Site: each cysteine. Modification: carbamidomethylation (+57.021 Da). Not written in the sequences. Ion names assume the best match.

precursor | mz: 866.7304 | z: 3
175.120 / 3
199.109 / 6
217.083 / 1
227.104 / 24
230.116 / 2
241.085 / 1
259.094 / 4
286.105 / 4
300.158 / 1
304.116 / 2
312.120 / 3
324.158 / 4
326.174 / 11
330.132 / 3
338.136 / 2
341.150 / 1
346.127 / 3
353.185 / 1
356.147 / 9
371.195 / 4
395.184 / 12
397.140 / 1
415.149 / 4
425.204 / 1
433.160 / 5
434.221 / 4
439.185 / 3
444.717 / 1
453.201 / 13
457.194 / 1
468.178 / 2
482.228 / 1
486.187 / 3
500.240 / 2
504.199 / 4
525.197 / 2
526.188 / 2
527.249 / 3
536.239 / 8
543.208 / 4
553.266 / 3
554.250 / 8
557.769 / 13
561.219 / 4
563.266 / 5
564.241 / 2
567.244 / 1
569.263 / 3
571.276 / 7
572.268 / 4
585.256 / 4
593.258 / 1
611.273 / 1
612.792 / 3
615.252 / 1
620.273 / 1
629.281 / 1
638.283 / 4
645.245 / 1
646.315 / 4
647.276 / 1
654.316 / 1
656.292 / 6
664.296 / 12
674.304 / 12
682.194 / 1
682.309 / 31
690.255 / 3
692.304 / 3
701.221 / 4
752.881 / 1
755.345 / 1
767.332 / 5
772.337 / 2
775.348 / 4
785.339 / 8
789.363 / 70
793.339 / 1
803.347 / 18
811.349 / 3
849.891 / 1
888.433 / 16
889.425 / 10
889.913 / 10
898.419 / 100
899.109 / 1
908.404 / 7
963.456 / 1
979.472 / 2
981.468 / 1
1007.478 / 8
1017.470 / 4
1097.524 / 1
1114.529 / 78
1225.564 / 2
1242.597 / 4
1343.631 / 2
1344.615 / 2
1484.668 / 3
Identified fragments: 175.120 (y1); 434.221 (y3); 563.266 (y4); 692.304 (y5); 789.363 (y6); 395.184 (y6++); 888.433 (y7); 444.717 (y7++); 1017.470 (y8); 1114.529 (y9); 557.769 (y9++); 1242.597 (y10); 1343.631 (y11); 849.891 (y14++); 898.419 (y15++); 304.116 (b3); 433.160 (b4); 504.199 (b5); 561.219 (b6); 674.304 (b7); 803.347 (b8); 772.337 (y6-NH3); 500.240 (y8-H2O++); 1225.564 (y10-NH3); 612.792 (y10-H2O++); 889.913 (y15-NH3++); 286.105 (b3-H2O); 415.149 (b4-H2O); 486.187 (b5-H2O); 543.208 (b6-H2O); 656.292 (b7-H2O); 785.339 (b8-H2O); 775.348 (a8); 199.109 (EP-CO internal); 217.083 (SE internal); 227.104 (EP internal); 230.116 (TQ internal); 241.085 (EE-H2O internal); 259.094 (EE internal); 300.158 (GLE internal); 312.120 (EEA-H2O internal); 324.158 (EPP internal); 326.174 (PEV internal); 330.132 (EEA internal); 338.136 (PEE-H2O internal); 346.127 (SEE internal); 356.147 (PEE internal); 371.195 (EAGL internal); 453.201 (EPPE internal); 457.194 (PEET internal); 554.250 (PPEET internal); 585.256 (PEETQ internal); 615.252 (PEEMQ internal); 682.309 (PPEETQ internal)
Best hit: SSEEAGLEPPEETQPEVPEEMQR [99%]
PTMs: none; Chemical formula: C107H168N28O45S; Mass error: +9.8 ppm; Share of listed intensity explained: 80%; Species: Homo sapiens; Observed mass: 2597.169 Da

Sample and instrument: The specimen is from Homo sapiens. The digestion used trypsin. Fragmentation by HCD.